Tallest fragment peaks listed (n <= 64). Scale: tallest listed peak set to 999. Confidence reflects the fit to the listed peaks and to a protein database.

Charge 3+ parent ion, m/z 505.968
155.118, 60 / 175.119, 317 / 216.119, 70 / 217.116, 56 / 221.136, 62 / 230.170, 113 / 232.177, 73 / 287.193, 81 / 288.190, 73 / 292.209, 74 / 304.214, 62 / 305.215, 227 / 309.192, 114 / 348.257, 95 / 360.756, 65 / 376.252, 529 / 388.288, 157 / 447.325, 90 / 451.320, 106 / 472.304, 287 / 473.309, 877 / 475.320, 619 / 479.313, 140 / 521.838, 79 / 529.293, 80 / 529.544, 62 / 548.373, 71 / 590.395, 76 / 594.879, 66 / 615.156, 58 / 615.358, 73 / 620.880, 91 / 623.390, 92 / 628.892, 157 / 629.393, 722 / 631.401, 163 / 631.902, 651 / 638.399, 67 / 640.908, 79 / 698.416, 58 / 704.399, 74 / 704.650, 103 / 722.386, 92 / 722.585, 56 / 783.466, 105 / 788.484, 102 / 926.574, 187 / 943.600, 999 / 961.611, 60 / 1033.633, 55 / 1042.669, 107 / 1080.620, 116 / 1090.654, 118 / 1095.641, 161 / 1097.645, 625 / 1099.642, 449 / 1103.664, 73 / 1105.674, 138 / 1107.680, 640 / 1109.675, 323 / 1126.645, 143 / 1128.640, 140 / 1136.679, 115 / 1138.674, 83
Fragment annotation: 175.119 is y1 +R, 304.214 is y2 2+ +K(tmtpro), 360.756 is y3 2+ +I, 376.252 is b1 +(tmtpro)-A, 475.320 is b2 +V, 629.393 is b4 +PG, 590.395 is y2-NH3, 943.600 is y6-H3PO4, 472.304 is y6-H3PO4 2+, 1042.669 is y7-H3PO4, 521.838 is y7-H3PO4 2+, 698.416 is b5-H3PO4, 348.257 is a1, 447.325 is a2, 473.309 is p-H3PO4 3+, 305.215 is intact tag
Top candidate: (tmtpro)-AVPGS(ph)IK(tmtpro)R
Probability correct: 99%
Calculated mass: 1514.8831 Da | Backbone bonds with an ion: 6 of 7 | Protein: Sphingomyelin phosphodiesterase 3 (SMPD3, Q9NY59) | Protein positions: 199-206 | Taxon: Homo sapiens | Measured neutral mass: 1514.882 Da | Order taken from the database: P3-G4

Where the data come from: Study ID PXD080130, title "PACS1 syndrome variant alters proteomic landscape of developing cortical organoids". Sample source (organism): Homo sapiens. Sample details: material: cortical organoids. Enzyme used for proteolysis: trypsin. The mass spectrometer used was Orbitrap Fusion Lumos, with HCD as the fragmentation method.